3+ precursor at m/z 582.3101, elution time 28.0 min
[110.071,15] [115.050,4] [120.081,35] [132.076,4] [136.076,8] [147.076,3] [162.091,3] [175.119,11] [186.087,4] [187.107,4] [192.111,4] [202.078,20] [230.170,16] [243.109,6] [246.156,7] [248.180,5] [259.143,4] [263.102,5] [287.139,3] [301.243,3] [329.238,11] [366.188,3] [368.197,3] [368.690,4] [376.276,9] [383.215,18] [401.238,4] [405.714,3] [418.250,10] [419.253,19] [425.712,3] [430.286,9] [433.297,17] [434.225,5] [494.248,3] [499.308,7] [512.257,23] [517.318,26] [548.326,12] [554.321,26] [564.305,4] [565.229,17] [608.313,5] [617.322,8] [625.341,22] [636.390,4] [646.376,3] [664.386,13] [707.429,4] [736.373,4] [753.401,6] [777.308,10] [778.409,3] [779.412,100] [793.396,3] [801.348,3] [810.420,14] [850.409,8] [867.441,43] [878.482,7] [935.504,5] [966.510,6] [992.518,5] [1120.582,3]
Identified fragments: y1 +R 175.119; y2 +A 246.156; y3 +H 383.215; y3++ 192.111; y4 +E 512.257; y5 +I 625.341; y6 +Q 753.401; y7 +G 810.420; y7++ 405.714; y8 +G 867.441; y8++ 434.225; y9 +V 966.510; b1 +(tmt)-V 329.238; b2 +T 430.286; b3 +S 517.318; b4 +F 664.386; b5 +D 779.412; b6 +V 878.482; b7 +G 935.504; b8 +G 992.518; b9 +Q 1120.582; y3-NH3 366.188; y4-H2O 494.248; y5-NH3 608.313; y6-NH3 736.373; y6-H2O++ 368.197; y6-NH3++ 368.690; y7-NH3 793.396; y8-NH3 850.409; y8-NH3++ 425.712; b3-H2O 499.308; b4-H2O 646.376; a1 301.243; a4 636.390; internal-GG 115.050; internal-GQ 186.087; internal-GGQ 243.109; internal-FD 263.102; H immonium 110.071; F immonium 120.081; tag ion 230.170
Suggested sequence: (tmt)-VTSFDVGGQIEHAR, probability 0.99
Molecular formula: C73[13C]4H122N21[15N]O24
Error: -1.3 ppm
Bonds covered: 13 of 13
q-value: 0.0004
From protein: TonB-dependent receptor (EU348_11260, A0A411DN59)
Termini: one end was not made by the enzyme
Residues the ladder does not order: none

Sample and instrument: The sample is from Chryseobacterium sp. P567. Recorded for this sample: strain: WX1; material: cells; time: 24 h; medium: doxycycline degradation medium. Digestion was done with trypsin. Fragment spectra were generated by HCD and measured on Orbitrap Exploris 480.